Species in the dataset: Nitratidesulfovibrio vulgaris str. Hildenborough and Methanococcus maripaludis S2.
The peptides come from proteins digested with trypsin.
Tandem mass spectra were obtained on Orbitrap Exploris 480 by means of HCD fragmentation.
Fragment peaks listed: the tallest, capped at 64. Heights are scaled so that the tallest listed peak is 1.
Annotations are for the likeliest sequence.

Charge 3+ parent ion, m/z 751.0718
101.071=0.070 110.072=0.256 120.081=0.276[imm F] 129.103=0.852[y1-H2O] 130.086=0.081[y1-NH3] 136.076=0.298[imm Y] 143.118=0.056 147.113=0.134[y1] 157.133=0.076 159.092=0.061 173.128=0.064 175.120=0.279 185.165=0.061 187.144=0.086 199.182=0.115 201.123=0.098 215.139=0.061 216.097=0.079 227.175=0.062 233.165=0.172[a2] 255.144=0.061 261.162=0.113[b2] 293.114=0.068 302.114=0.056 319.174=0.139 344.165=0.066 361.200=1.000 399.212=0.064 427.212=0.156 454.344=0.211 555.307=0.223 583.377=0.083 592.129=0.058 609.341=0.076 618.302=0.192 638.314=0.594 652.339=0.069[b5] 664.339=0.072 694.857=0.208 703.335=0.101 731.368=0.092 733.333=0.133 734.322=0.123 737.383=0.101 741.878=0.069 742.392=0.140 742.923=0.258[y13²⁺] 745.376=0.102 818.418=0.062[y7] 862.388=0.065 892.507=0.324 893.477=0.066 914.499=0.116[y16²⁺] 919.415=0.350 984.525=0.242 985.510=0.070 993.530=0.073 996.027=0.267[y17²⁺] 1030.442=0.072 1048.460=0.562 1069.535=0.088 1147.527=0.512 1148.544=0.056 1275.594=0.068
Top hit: LFYEVDPKDVVKEEIDKGK
Match confidence: high
Chemical formula: C103H163N23O33
Theoretical neutral mass: 2250.1784 Da
Mass error: +6.7 ppm
Intensity explained: 25%
Cleavages seen: 6 of 18
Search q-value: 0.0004
Source protein: F420-dependent formate dehydrogenase 1 subunit beta (fdhB1, Q6LXQ2)
Protein's organism: Methanococcus maripaludis
Neutral mass: 2250.194 Da
Stretches of unproven order: L1-F2, E4-V5, P7-K12, E13-G18